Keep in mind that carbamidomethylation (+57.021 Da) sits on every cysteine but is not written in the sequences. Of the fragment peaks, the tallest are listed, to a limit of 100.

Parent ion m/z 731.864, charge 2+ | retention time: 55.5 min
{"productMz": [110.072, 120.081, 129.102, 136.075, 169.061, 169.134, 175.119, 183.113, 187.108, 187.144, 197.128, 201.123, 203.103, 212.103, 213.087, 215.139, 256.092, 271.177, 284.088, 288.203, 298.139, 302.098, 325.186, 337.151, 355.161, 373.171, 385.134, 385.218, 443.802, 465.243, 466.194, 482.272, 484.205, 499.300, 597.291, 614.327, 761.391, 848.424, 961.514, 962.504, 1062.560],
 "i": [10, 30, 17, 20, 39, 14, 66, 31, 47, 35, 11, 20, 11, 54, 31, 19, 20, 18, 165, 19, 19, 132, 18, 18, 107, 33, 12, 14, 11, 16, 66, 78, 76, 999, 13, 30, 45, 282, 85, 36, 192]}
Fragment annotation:
mz,ion
120.08,imm(F)
169.06,b2-H2O
175.12,y1
183.11,VT-H2O internal
187.14,TI-CO internal
197.13,TI-H2O internal
201.12,VT internal
212.10,PN internal
213.09,DP internal
215.14,TI internal
271.18,y2-NH3
284.09,b3-H2O
288.20,y2
302.10,b3
325.19,PNI internal
373.17,GDVT internal
385.22,y3-NH3
482.27,y4-NH3
484.21,b5-H2O
499.30,y4
597.29,b6-H2O
614.33,y5
761.39,y6
848.42,y7
961.51,y8
1062.56,y9
Call: EGDVTISFDPNIR, probability 0.99
Modified residues: none
Elemental formula: C63H99N17O23
Calculated monoisotopic mass: 1461.7100 Da
Share of listed intensity explained: 86%
Backbone bonds with an ion: 9 of 12
From protein: 5'-nucleotidase, C-terminal domain protein (Modular protein) (FUT82_02800, A0A0B7GW18)
Residues whose order the peaks leave open: E1-D3, P10-N11

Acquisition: Digestion enzyme: trypsin. What were the spectra measured on? Q Exactive.